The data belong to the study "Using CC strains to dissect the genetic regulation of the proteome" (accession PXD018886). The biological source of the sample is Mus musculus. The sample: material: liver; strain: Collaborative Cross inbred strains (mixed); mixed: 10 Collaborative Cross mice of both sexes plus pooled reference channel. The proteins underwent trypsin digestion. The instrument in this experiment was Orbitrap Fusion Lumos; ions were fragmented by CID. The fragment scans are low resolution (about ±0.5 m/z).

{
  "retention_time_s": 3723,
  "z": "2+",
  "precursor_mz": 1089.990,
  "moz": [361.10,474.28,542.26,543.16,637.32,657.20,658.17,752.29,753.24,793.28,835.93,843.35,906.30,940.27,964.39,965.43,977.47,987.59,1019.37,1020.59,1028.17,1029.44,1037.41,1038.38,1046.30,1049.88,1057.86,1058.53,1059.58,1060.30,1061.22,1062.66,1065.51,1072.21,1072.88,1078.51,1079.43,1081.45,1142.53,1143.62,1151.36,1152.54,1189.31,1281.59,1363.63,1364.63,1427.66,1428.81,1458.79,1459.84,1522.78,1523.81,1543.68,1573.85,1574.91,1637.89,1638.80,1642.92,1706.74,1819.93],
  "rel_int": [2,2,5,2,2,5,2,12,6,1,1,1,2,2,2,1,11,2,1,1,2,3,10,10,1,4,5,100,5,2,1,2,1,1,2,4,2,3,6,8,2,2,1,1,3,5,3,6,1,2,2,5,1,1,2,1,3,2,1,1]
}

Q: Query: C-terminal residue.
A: Arginine [R].

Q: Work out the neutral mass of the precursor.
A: 2177.965 Da, i.e. (m/z − 1.00728) × 2.

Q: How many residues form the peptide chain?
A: 16 residues in total.

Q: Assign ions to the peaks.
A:
y4 542.26
y5 657.20
y7 843.35
y8 940.27
y9 1037.41
y10 1151.36
y12 1427.66
b4 752.29
b7 1142.53
y4 13C 543.16
y5 13C 658.17
b4 13C 753.24

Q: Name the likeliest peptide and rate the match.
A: (+229.16)-MLYDM(+15.99)ENPPADDYFGR
Posterior probability: 99%

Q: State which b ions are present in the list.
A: b4 and b7.

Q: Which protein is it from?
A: Lipoma-preferred partner homolog (Lpp, Q8BFW7), residues 401 to 416.